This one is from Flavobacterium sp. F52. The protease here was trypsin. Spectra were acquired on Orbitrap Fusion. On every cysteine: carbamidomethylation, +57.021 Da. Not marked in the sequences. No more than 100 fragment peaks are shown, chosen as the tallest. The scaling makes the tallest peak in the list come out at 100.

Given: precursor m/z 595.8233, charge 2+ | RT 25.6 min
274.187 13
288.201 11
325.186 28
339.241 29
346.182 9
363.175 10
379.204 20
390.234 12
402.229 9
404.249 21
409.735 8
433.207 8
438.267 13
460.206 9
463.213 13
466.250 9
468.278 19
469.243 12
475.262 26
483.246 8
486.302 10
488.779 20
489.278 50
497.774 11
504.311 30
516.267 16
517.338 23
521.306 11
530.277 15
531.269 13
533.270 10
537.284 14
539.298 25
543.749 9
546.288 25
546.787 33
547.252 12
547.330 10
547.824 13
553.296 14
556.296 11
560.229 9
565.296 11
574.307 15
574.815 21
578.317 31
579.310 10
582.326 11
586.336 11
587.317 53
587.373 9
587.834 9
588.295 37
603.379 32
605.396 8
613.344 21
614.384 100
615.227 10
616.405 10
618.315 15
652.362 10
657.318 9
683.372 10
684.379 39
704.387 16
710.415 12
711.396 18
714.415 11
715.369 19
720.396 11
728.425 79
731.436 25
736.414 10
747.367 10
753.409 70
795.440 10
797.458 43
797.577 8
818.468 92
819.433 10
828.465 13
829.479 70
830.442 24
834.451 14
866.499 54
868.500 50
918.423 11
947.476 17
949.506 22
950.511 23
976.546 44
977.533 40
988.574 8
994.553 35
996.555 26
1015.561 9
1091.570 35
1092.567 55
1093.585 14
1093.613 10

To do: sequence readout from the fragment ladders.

The precursor ion (m/z 595.8233, charge 2+) has a neutral mass of 1189.632 Da.

y series read C-terminus first; origin at water plus a proton (19.018):
y? 404.249: +385.231 = an unread stretch
y? 517.338: +113.089 = L/I
y? 614.384: +97.046 = P
y? 728.425: +114.041 = N
y? 829.479: +101.054 = T
y? 976.546: +147.067 = F
y? 1091.570: +115.024 = D
What is left from the last y ion to MH+: 99.07 = V

Reading, N- to C-terminus: VDFTNPL(385.231 Da) (unresolved stretches are given as masses). I and L are not distinguished.

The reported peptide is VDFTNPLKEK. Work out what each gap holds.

The gap of 385.231 is KEK, calculated 385.233.
Peptide mass: 1189.634 Da (calculated).

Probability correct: 0.99
Labelled peaks: 614.384: y5, 728.425: y6, 829.479: y7, 587.317: p-NH3 2+, 976.546: y8, 1091.570: y9, 546.787: y9 2+ 13C, 339.241: int(PLK), 325.186: int(NPL), 546.288: y9 2+, 517.338: y4, 404.249: y3, 488.779: y8 2+, 468.278: int(PLKE), 711.396: y6-NH3, 537.284: y9-H2O 2+, 463.213: b4, 710.415: y6-H2O, 560.229: b5-NH3